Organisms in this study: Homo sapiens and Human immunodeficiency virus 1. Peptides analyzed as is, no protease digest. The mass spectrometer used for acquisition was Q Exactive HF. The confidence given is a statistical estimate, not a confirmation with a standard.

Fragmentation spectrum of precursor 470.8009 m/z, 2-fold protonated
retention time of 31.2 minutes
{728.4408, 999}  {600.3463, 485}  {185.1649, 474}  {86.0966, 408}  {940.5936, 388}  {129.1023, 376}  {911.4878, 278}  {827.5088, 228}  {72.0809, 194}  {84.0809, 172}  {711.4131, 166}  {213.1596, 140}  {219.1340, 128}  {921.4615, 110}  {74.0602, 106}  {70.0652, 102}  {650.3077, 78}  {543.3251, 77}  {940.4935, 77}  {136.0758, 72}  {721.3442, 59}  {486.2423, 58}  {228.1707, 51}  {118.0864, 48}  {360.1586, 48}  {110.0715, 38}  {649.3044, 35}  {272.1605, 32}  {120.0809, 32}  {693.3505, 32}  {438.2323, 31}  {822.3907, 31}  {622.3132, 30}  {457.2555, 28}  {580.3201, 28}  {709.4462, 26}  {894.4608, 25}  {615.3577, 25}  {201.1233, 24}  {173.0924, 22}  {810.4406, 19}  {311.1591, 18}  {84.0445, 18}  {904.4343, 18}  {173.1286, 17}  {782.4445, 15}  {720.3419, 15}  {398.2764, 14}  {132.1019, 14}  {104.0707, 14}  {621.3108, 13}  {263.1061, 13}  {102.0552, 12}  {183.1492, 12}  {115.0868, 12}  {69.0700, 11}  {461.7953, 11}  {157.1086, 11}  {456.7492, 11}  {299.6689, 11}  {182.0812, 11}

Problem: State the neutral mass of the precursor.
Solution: 939.587 Da [(m/z − 1.00728) × 2].

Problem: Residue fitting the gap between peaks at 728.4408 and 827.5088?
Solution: That is a gap of 99.0680, so it matches valine (V) (residue mass 99.0684).

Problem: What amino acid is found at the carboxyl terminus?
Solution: L/I = leucine or isoleucine.

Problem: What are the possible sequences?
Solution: IVKGPRGTL
Assignment confidence: 99%

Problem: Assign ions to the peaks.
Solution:
728.4408 y7
600.3463 y6
185.1649 a2
86.0966 immonium L/I
940.5936 precursor
827.5088 y8
72.0809 immonium V
84.0809 immonium K-17
711.4131 y7-17
213.1596 b2
74.0602 immonium T
70.0652 immonium P
543.3251 y5
228.1707 int. VK
272.1605 y3-18
398.2764 b4
132.1019 y1
461.7953 precursor-18^2